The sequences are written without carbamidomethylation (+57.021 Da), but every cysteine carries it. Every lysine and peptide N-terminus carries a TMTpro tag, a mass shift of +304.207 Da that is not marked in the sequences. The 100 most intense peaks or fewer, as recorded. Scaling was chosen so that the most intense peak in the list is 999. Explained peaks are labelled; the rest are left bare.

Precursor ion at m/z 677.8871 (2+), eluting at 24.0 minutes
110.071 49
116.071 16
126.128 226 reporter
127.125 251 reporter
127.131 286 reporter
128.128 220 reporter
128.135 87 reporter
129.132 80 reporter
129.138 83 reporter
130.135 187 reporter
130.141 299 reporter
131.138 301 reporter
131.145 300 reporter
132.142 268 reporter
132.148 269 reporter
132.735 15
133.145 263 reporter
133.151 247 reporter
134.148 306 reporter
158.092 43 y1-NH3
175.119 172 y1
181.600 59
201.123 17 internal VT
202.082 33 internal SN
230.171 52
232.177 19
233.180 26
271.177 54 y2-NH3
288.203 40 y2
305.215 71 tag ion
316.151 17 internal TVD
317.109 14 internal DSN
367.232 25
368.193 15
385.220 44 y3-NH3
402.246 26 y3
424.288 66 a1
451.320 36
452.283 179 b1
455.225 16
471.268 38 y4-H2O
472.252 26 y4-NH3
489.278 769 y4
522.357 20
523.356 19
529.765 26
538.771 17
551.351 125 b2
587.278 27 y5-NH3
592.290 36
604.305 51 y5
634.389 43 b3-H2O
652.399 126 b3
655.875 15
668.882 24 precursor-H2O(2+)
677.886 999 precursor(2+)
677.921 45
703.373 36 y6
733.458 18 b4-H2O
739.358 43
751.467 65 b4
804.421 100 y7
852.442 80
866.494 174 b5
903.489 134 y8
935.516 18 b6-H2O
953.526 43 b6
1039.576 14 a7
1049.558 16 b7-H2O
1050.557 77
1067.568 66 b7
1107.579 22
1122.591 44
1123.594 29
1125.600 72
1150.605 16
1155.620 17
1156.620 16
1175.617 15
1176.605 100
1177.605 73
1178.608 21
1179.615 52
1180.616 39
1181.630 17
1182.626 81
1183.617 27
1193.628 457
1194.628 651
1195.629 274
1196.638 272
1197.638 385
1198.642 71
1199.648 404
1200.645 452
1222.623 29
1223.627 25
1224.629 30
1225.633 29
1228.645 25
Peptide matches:
1. FVTVDSNLR - firm, 99%
Modifications: only the fixed ones
Error: +1.4 ppm
Bonds covered: 8 of 8
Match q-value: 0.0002
Protein's organism: Bos taurus
Specificity: one end was not made by the enzyme
Order not shown by the fragments: none

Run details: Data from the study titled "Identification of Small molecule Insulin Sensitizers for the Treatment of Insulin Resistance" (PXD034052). Species: Mus musculus. The sample: multiplex: pooled TMTpro-16plex channels of mixed experimental conditions. Peptides were produced with trypsin as the protease. Acquired on Orbitrap Eclipse with HCD.